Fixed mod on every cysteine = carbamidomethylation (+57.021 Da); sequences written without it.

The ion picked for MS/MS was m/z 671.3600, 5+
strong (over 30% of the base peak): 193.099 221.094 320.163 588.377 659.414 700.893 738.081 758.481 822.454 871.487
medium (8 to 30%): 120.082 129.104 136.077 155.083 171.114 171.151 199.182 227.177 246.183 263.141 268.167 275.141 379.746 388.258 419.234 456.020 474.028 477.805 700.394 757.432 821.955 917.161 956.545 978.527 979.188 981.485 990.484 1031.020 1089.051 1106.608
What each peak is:
y3+ +LQK	388.258
y5+ +SL	588.377
y6+ +A	659.414
y7+ +V	758.481
y7++	379.746
y9++ +PV	477.805
y28+++	978.527
b2+ +GY	221.094
b3+ +V	320.163
b4+ +V	419.234
y1-H2O+	129.104
a2+	193.099
internal-VA	171.114
internal-LL-CO	199.182
internal-LL	227.177
internal-YV	263.141
imm. Y	136.077
Best match: GYVVGQALQLHADVENQSGKDTSPVVASLLQK selected as M+1
Confidence in the match: fairly high
Modifications: none; Formula: C146H239N41O49; Calculated monoisotopic mass: 3350.7470 Da; Bonds covered: 8 of 31; Source protein: Arrestin domain-containing protein 1 (ARRDC1, Q8N5I2); Location: 176-207; Taxon: Homo sapiens

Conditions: The sample derives from Homo sapiens. Proteins were subjected to digestion with trypsin. Dissociation method: HCD.